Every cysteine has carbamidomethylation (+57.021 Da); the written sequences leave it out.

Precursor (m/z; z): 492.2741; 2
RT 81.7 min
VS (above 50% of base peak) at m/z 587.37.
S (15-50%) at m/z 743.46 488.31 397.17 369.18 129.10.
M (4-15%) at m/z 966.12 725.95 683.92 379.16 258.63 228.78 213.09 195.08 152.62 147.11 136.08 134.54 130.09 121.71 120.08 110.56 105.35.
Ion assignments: 147.11 -> y1 +K | 488.31 -> y4 +DIL | 587.37 -> y5 +V | 743.46 -> y7 +GV | 397.17 -> b4 | 129.10 -> y1-H2O | 130.09 -> y1-NH3 | 379.16 -> b4-H2O | 213.09 -> a2 | 369.18 -> a4
Best match: [Gln->pyro-Glu]-QEGVVDILK [99%]
Modified residues: cyclisation to pyroglutamate on the N-terminus
Chemical formula: C44H74N10O15
Error: +0.1 ppm
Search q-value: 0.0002
Protein match: Tyrosine-protein phosphatase non-receptor type 5 (PTPN5, P54829)
Species: Homo sapiens
Observed mass: 982.534 Da

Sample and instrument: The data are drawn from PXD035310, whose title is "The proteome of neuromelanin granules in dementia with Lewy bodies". The biological material was derived from Homo sapiens. For digestion, trypsin was used. The fragmentation method was HCD, and the measurements were made on Orbitrap Fusion Lumos.